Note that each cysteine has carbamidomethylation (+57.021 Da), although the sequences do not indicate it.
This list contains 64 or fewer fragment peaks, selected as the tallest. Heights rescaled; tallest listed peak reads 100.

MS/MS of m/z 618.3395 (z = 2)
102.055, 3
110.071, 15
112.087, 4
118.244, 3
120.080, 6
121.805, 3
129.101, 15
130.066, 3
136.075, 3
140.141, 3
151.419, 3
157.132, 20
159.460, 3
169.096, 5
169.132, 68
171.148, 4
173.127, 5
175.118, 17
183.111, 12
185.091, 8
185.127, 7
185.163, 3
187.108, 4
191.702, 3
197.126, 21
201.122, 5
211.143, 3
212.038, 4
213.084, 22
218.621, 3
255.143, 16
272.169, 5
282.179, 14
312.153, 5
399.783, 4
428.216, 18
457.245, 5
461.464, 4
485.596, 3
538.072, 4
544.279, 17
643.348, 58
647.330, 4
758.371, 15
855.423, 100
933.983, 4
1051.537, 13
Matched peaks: {"y8": 855.423, "internal PV-CO": 169.132, "y6": 643.348, "internal PD": 213.084, "internal PV": 197.126, "a2": 157.132, "y8++": 428.216, "y1": 175.118, "y5": 544.279, "y2-NH3": 255.143, "y7": 758.371, "b3": 282.179, "y10": 1051.537, "internal PD-CO": 185.091, "b2": 185.127, "y2": 272.169, "y4": 457.245, "internal VPD": 312.153, "internal VS-H2O": 169.096, "immonium R-NH3": 112.087, "internal VS": 187.108, "internal LP": 211.143}
Best hit: ALPVPDVSGQPR (0.99)
PTMs: none
Chemical formula: C54H90N16O17
Bond coverage: 9 of 11
Taxon: Streptomyces coelicolor

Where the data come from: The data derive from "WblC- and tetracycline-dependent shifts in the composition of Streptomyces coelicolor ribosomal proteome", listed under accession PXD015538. Source organism: Streptomyces coelicolor A3(2). Sample conditions: strain: A3(2); material: 70S ribosome fraction; genotype: wild type; treatment: untreated. Digestion enzyme: trypsin. MS/MS on Q Exactive, fragmentation by HCD.